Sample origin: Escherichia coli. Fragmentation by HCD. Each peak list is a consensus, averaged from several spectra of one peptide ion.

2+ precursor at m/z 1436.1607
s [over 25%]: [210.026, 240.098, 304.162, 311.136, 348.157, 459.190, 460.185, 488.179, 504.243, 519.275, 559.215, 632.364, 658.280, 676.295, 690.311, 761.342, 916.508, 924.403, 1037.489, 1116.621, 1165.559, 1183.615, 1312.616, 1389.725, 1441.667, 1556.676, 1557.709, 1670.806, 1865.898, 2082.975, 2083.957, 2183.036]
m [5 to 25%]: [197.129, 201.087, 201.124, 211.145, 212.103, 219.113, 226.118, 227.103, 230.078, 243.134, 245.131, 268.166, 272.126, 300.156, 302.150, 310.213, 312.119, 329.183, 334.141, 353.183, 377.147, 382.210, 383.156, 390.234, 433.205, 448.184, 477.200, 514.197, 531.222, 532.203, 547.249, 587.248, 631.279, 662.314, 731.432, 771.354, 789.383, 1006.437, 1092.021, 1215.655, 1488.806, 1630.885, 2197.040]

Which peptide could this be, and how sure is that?
EAFEQALGC[Carbamidomethyl]PVLDEFQLYQEAEER
Estimated confidence: 99%

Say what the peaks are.
1865.898 y15, 924.403 y7, 658.280 b6-H2O, 2083.957 y17 iso1, 1037.489 y8, 761.342 y6, 1441.667 y11, 2082.975 y17, 504.243 y4, 1556.676 y12, 676.295 b6, 1165.559 y9, 1312.616 y10, 304.162 y2, 348.157 b3, 459.190 b4-H2O, 201.087 b2, 433.205 y3, 477.200 b4, 789.383 b7, 587.248 b5-H2O, 310.213 PVL internal, 1006.437 b9, 197.129 PV internal, 219.113 AF internal

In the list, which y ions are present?
y2, y3, y4, y6, y7, y8, y9, y10, y11, y12, y15 and y17.